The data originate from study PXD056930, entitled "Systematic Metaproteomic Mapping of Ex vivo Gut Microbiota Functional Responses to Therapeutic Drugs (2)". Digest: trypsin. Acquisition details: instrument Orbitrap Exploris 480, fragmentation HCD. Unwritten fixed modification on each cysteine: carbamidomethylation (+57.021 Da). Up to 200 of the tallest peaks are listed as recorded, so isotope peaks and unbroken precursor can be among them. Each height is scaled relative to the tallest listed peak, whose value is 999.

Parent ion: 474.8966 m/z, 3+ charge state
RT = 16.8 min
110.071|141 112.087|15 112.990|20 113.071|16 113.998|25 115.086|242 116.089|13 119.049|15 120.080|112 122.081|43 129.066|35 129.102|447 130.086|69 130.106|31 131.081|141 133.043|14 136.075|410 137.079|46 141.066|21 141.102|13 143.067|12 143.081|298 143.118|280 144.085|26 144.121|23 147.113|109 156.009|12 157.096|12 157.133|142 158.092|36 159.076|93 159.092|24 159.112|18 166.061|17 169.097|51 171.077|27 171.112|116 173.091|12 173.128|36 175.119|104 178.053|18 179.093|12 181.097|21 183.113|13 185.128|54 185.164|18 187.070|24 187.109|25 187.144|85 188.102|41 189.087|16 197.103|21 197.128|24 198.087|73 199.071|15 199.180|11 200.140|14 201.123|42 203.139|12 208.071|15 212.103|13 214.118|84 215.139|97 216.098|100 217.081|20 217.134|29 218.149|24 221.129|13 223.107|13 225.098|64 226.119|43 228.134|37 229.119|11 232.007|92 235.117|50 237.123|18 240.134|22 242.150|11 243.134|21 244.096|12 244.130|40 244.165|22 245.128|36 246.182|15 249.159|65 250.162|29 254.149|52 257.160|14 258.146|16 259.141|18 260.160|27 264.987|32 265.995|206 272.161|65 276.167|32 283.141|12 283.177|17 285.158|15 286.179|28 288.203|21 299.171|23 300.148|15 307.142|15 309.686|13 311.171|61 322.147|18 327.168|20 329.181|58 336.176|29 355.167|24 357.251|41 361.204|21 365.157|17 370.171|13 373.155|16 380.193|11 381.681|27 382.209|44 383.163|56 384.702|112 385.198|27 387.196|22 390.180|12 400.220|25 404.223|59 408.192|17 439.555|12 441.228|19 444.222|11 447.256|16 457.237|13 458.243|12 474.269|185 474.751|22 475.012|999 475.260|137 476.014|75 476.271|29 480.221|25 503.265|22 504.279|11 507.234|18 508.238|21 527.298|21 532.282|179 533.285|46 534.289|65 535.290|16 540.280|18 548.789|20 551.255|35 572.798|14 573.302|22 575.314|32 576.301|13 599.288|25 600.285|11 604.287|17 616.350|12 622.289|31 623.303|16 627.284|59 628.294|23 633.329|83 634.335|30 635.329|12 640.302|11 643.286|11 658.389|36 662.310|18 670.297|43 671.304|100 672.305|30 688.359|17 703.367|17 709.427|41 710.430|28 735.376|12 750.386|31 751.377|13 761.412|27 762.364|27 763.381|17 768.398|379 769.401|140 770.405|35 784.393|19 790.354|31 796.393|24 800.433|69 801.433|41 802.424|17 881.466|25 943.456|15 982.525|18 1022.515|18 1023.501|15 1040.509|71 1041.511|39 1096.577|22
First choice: SASHPFYTGAQTR, very strong, 99%
Elemental formula: C62H91N19O20; Error: -0.6 ppm; Explained intensity: 20%; Bond coverage: 9 of 12; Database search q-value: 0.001; Specificity: one end was not made by the enzyme; Order taken from the database: S1-A2, S3-H4, G9-A10
Peaks accounted for:
m/z 175.119: y1
m/z 276.167: y2
m/z 404.223: y3
m/z 532.282: y5
m/z 633.329: y6
m/z 796.393: y7
m/z 943.456: y8
m/z 1040.509: y9
m/z 159.076: b2
m/z 383.163: b4
m/z 480.221: b5
m/z 627.284: b6
m/z 790.354: b7
m/z 158.092: y1-NH3
m/z 259.141: y2-NH3
m/z 387.196: y3-NH3
m/z 390.180: y7-NH3 2+
m/z 1022.515: y9-H2O
m/z 1023.501: y9-NH3
m/z 141.066: b2-H2O
m/z 365.157: b4-H2O
m/z 131.081: a2
m/z 599.288: a6
m/z 408.192: internal PFY
m/z 110.071: imm(H)
m/z 112.087: imm(R-NH3)
m/z 120.080: imm(F)
m/z 136.075: imm(Y)
m/z 137.079: imm(Y) isotope
m/z 533.285: y5 isotope
m/z 600.285: a6 isotope
m/z 634.335: y6 isotope
m/z 1041.511: y9 isotope